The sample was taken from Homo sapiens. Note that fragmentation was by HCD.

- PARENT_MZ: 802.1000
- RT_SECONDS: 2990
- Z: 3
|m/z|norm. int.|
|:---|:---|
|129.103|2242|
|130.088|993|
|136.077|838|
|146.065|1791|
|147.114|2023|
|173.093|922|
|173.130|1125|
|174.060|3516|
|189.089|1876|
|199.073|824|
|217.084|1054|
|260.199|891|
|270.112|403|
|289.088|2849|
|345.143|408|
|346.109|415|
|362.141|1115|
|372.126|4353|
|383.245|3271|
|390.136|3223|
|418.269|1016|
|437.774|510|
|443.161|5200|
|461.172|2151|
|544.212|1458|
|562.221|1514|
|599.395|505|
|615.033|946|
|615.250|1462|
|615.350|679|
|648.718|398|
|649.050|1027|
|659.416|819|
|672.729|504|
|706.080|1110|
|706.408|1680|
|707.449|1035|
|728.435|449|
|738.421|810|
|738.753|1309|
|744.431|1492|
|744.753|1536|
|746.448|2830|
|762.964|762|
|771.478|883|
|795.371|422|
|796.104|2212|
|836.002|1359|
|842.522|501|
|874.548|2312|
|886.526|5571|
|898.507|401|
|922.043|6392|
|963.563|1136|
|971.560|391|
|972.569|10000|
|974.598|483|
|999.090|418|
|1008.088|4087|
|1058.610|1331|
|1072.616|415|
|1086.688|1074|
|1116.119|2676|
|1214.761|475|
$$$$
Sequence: [Acetyl]-MDTATATEQAKQLVKSGAISAIK
Match confidence: 99%
Mass error: +4.3 ppm
Explained intensity: 83%
Cleavages seen: 17 of 22
Source protein: Negative elongation factor E (NELFE, P18615)
Position in protein: 56-78
Measured neutral mass: 2403.278 Da
Peak assignments: [(147.114, "y1"), (260.199, "y2"), (418.269, "y4"), (659.416, "y7"), (746.448, "y8"), (874.548, "y9"), (437.774, "y9^2"), (1086.688, "y11"), (1214.761, "y12"), (707.449, "y14^2"), (771.478, "y15^2"), (836.002, "y16^2"), (886.526, "y17^2"), (922.043, "y18^2"), (972.569, "y19^2"), (1008.088, "y20^2"), (1058.610, "y21^2"), (706.080, "y21^3"), (1116.119, "y22^2"), (174.060, "b1"), (289.088, "b2"), (390.136, "b3"), (461.172, "b4"), (562.221, "b5"), (129.103, "y1-H2O"), (130.088, "y1-NH3"), (728.435, "y8-H2O"), (762.964, "y15-NH3^2"), (963.563, "y19-H2O^2"), (999.090, "y20-H2O^2"), (372.126, "b3-H2O"), (443.161, "b4-H2O"), (544.212, "b5-H2O"), (615.250, "b6-H2O"), (146.065, "a1"), (362.141, "a3"), (796.104, "precursor-H2O^3"), (173.093, "internal-TA"), (189.089, "internal-DT-CO"), (199.073, "internal-DT-H2O"), (217.084, "internal-DT"), (706.408, "y21^3 M+1")]